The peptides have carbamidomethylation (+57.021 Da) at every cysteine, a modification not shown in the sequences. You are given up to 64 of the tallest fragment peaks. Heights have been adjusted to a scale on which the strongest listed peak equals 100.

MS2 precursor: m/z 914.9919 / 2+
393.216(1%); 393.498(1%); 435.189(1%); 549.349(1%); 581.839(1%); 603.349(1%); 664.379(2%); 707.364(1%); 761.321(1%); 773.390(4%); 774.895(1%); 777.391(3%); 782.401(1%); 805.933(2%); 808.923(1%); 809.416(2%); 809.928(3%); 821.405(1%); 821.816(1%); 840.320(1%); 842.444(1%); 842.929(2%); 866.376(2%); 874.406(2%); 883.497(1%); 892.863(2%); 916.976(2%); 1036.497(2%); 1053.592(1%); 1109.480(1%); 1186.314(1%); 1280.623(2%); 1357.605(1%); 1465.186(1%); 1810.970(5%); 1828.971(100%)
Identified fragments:
  777.39 y7
  1280.62 y12
  773.39 y14²⁺
  808.92 y15²⁺
  549.35 b5
  664.38 b6
  782.40 b15-H2O²⁺
  1828.97 parent
Top candidate: VLAHKDFAGLHFTGSTK [probable]
Molecular formula: C84H129N23O23 | Monoisotopic mass: 1827.9632 Da | Error: +3.3 ppm | Backbone bonds with an ion: 5 of 16 | Source protein: L-glutamate gamma-semialdehyde dehydrogenase (pruA, A0A3M7TFQ5) | Position in protein: 252-268 | Precursor neutral mass: 1827.969 Da | Order not shown by the fragments: V1-L2, H4-K5, F7-L10, H11-K17

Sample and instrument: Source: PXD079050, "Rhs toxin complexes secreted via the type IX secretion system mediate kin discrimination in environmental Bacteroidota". The sample is from Chryseobacterium nematophagum. Overnight culture supernatants were filtered and proteins precipitated with TCA, then digested with trypsin by FASP. Peptides were run by nanoLC on a C18 Aurora column coupled to a timsTOF HT in DDA-PASEF mode. Conditions of this sample: material: culture supernatant (secreted proteins); genotype: wild type; time: overnight culture; extract: TCA precipitation. Digestion enzyme: trypsin. What were the spectra measured on? timsTOF HT.